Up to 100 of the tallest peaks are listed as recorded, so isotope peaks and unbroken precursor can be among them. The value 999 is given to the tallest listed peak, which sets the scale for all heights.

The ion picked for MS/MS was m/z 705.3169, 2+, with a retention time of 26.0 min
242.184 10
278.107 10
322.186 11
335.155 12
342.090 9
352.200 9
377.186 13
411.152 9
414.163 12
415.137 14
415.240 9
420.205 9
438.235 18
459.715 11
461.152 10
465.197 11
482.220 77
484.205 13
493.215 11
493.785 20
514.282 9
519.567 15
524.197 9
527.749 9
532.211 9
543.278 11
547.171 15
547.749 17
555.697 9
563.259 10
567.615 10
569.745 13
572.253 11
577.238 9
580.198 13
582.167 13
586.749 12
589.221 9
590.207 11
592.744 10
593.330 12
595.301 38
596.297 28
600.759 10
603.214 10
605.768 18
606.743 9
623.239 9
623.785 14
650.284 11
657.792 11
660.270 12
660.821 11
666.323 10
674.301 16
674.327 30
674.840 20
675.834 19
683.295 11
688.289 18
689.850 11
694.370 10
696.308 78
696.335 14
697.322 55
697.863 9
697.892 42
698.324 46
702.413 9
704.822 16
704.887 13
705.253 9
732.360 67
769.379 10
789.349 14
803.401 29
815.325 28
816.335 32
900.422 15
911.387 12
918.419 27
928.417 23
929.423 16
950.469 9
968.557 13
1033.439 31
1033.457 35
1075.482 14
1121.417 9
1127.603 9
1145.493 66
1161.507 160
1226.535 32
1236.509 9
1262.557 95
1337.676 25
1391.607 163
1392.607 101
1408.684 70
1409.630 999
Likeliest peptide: FTQDDAHIFC(+57.02)R 99%
Modifications: carbamidomethylation on C10
Calculated monoisotopic mass: 1408.6194 Da
Precursor mass error: -0.1 ppm
Matched intensity: 56%
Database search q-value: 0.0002
Measured neutral mass: 1408.619 Da
Specificity: one end was not made by the enzyme
Peak assignments: 335.155 is y2+ | 482.220 is y3+ | 595.301 is y4+ | 732.360 is y5+ | 803.401 is y6+ | 918.419 is y7+ | 459.715 is y7++ | 1033.457 is y8+ | 1161.507 is y9+ | 1262.557 is y10+ | 377.186 is b3+ | 815.325 is b7+ | 928.417 is b8+ | 1075.482 is b9+ | 465.197 is y3-NH3+ | 900.422 is y7-H2O+ | 572.253 is y9-H2O++ | 589.221 is b5-H2O+ | 590.207 is b5-NH3+ | 660.270 is b6-H2O+ | 911.387 is b8-NH3+ | 696.308 is prec-H2O++ | 1409.630 is prec+ | 322.186 is int AHI | 929.423 is b8+ iso1

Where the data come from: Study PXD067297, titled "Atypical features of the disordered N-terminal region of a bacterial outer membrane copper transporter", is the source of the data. Taxonomy: Caulobacter vibrioides NA1000. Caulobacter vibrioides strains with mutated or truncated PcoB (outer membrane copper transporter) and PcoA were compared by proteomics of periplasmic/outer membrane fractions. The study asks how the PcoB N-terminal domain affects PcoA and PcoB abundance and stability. Sample details: strain: NA1000; medium: PYE. The peptides result from digestion with trypsin. The peptides were measured on timsTOF Pro.